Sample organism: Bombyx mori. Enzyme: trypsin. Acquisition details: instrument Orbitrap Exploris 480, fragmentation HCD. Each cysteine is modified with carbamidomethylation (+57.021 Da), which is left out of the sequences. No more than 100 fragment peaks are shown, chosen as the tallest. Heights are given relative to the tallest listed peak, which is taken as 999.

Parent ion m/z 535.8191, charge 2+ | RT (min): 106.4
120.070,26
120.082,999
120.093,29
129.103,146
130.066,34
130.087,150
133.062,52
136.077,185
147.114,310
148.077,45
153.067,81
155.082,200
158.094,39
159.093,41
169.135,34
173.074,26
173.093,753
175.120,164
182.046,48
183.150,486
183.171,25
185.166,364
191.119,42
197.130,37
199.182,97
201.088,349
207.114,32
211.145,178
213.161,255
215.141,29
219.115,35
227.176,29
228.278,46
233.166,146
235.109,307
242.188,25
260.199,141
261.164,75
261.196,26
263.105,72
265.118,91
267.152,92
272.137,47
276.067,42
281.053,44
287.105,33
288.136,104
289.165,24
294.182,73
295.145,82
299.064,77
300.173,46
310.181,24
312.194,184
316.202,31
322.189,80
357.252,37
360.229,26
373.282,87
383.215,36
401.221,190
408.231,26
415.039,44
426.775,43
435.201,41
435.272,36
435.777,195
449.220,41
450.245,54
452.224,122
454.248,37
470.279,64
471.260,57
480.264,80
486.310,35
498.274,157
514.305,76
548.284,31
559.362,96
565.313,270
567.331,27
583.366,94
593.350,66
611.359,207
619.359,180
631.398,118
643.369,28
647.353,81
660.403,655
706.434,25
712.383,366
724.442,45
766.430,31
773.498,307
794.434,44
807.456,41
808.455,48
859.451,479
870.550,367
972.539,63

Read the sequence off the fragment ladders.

With a charge of 2+, the precursor at m/z 535.8191 amounts to 1069.624 Da as a neutral molecule.

y fragments, read from the C-terminus, starting with one water and one proton (19.018):
y1 147.114: +128.096 = K
y2 260.199: +113.085 = L/I
y3 373.282: +113.083 = L/I
y4 559.362: +186.080 = W
y5 660.403: +101.041 = T
y6 773.498: +113.095 = L/I
y7 870.550: +97.052 = P
From: last y ion; to: whole peptide (MH+); difference: 200.08 = a gap, perhaps A + E

Together the steps give {200.08}PLTWLLK, with each open stretch written as its mass. L stands for leucine or isoleucine, which have the same mass.

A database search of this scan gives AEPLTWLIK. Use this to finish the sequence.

200.08: AE, 200.080 by calculation
The whole peptide comes to 1069.617 Da, against 1069.624 measured.

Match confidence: 99%
Matched peaks:
173.093: a2
660.403: y5
870.550: y7
201.088: b2
147.114: y1
773.498: y6
611.359: int(PLTWL)
435.777: y7++
401.221: int(LTW)
312.194: int(PLT)
498.274: int(PLTW)
130.087: y1-NH3
129.103: y1-H2O
260.199: y2
559.362: y4
373.282: y3
514.305: int(LTWL)
294.182: int(PLT-H2O)
724.442: int(PLTWLI)
426.775: y7-H2O++
159.093: imm. W
242.188: y2-H2O